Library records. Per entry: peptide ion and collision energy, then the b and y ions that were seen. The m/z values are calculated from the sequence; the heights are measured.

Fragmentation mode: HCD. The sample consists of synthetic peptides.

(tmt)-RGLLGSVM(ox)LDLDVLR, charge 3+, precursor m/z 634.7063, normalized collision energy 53
175.119 100 y1
193.639 12 b1++
222.150 19 b2++
278.692 9 b3++
288.203 14 y2
335.234 5 b4++
363.745 15 b5++
386.271 14 b1
387.271 67 y3
407.261 22 b6++
443.293 17 b2
456.795 9 b7++
502.298 10 y4
530.313 1 b8++
556.377 7 b3
615.382 28 y5
669.461 6 b4
726.482 13 b5
730.409 8 y6
813.514 15 b6
843.493 5 y7
912.583 4 b7

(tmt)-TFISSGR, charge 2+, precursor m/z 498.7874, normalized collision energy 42
175.119 100 y1
232.140 10 y2
319.172 8 y3
331.218 31 b1
406.204 21 y4
478.286 73 b2
519.289 11 y5
591.370 37 b3
666.357 24 y6
678.402 25 b4
765.434 9 b5

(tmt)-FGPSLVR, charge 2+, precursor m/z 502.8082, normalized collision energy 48
175.119 100 y1
274.187 7 y2
377.239 38 b1
387.271 4 y3
434.260 62 b2
531.313 6 b3
571.356 6 y5
618.345 56 b4
628.378 13 y6
731.429 5 b5

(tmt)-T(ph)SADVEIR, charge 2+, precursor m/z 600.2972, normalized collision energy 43
175.119 60 y1
288.203 100 y2
411.184 2 b1
417.246 5 y3
498.216 2 b2
516.314 50 y4
569.253 2 b3
631.341 6 y5
684.280 11 b4
702.378 6 y6
783.349 3 b5
789.410 10 y7
912.391 2 b6

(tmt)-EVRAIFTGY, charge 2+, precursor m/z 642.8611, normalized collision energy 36
182.081 100 y1
239.103 100 y2
340.150 44 y3
343.213 44 b4++
359.213 56 b1
399.755 44 b5++
458.281 22 b2
473.290 67 b6++
523.813 67 b7++
552.324 78 b8++
614.382 11 b3
685.419 11 b4
798.503 22 b5
926.509 89 y8
945.572 22 b6
1103.641 11 b8

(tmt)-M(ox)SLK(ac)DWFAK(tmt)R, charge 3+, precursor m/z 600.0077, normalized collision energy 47
175.119 88 y1
266.692 3 y2++
302.211 8 y3++
375.745 10 y4++
377.206 5 b1
464.238 5 b2
468.784 100 y5++
526.298 5 y6++
532.377 6 y2
577.322 5 b3
611.351 2 y7++
667.893 16 y8++
711.409 7 y9++
750.482 8 y4
862.454 2 b5
936.562 8 y5
1051.589 6 y6
1221.694 4 y7
1421.810 8 y9

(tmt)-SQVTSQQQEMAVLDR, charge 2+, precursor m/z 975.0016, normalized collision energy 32
175.119 100 y1
290.146 10 y2
317.202 28 b1
403.230 16 y3
445.261 55 b2
502.298 10 y4
544.329 52 b3
573.336 16 y5
645.377 37 b4
704.376 31 y6
732.409 19 b5
752.875 1 y13++
833.419 11 y7
860.468 29 b6
961.477 14 y8
988.526 24 b7
1089.536 19 y9
1116.585 14 b8
1217.594 16 y10
1245.627 23 b9
1304.626 31 y11
1376.668 13 b10
1405.674 49 y12
1447.705 16 b11
1504.742 24 y13
1546.773 13 b12
1632.801 11 y14
1659.857 4 b13
1774.884 19 b14

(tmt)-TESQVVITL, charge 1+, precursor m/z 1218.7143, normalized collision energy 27
331.218 3 b1
460.260 11 b2
547.292 7 b3
675.351 28 b4
774.419 65 b5
873.488 100 b6
986.572 95 b7
1087.620 36 b8

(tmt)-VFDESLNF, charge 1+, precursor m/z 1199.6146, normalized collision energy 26
280.129 2 y2
329.239 32 b1
476.307 22 b2
591.334 88 b3
720.377 54 b4
807.409 71 b5
871.383 5 y7
920.493 93 b6
1034.536 100 b7

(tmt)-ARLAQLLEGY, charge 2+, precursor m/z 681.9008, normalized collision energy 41
182.081 49 y1
239.103 24 y2
301.207 3 b1
368.145 1 y3
385.248 100 b5++
441.790 73 b6++
457.308 8 b2
498.332 39 b7++
562.853 37 b8++
570.393 3 b3
591.364 9 b9++
641.430 21 b4
769.488 67 b5
882.572 42 b6
995.656 14 b7
1062.594 2 y9
1124.699 8 b8
1181.720 3 b9

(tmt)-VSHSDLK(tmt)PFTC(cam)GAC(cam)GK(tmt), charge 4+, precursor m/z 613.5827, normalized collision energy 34
277.168 10 b3++
297.168 30 y3++
320.684 7 b4++
329.239 8 b1
332.686 2 y4++
376.276 22 y1
378.198 44 b5++
409.248 51 b7+++
416.271 10 b2
433.297 100 y2
434.740 7 b6++
441.212 6 y6++
441.599 9 b8+++
490.622 12 b9+++
491.736 2 y7++
524.305 9 b10+++
553.330 9 b3
566.314 15 y11+++
577.648 8 b11+++
593.328 92 y3
596.655 27 b12+++
620.334 14 b13+++
640.362 3 b4
664.365 16 y4
721.386 32 y5
735.429 14 b9++
755.389 11 b5
785.953 13 b10++
792.426 6 y10++
848.968 5 y11++
865.969 4 b11++
868.473 4 b6
881.417 13 y6
894.479 16 b12++
906.481 3 y12++
929.998 12 b13++
949.997 3 y13++
982.465 4 y7
1226.586 6 y9

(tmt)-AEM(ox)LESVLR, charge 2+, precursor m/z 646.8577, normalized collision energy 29
175.119 100 y1
288.203 8 y2
301.207 30 b1
387.271 5 y3
430.250 38 b2
474.303 80 y4
577.285 11 b3
603.346 6 y5
690.369 9 b4
716.430 12 y6
819.412 33 b5
863.466 9 y7
906.444 11 b6
992.508 9 y8
1005.512 20 b7
1118.596 20 b8